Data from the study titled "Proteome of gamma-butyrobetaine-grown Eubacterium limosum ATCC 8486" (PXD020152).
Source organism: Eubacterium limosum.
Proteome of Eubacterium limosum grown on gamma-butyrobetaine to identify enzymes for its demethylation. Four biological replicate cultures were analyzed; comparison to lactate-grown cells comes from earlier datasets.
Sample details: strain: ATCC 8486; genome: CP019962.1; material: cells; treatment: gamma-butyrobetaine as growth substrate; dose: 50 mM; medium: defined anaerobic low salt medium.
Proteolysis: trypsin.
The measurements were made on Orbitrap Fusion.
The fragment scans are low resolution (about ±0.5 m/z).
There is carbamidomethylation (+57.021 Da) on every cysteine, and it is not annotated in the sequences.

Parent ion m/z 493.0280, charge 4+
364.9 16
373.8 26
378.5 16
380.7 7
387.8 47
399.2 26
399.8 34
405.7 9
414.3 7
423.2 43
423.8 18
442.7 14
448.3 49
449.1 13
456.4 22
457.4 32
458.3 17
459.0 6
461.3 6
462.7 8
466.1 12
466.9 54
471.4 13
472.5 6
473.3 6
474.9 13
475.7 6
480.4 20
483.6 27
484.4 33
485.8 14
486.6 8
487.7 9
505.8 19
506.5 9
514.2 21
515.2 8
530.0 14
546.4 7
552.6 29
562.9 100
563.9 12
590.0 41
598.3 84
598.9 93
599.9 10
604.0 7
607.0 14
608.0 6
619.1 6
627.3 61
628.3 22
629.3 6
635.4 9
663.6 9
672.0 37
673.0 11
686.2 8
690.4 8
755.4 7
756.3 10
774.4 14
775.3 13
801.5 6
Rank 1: RELDLFANVRPVSVPEK [near certain]
Mods: none; Chemical formula: C88H145N25O26; Mass error: +1.8 ppm; Cleavages seen: 8 of 16; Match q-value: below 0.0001; Precursor neutral mass: 1968.083 Da; Residues the ladder does not order: R1-L3, P11-K17
Peak assignments:
ion	m/z
y7+	755.4
y8++	456.4
y9++	505.8
y10++	562.9
y11++	598.3
y12++	672.0
y12+++	448.3
b3+	399.2
b4+	514.2
b5+	627.3
b6+	774.4
b6++	387.8
b7++	423.2
b8++	480.4
b9++	530.0
b6-H2O+	756.3
b4+ isotope	515.2
b5+ isotope	628.3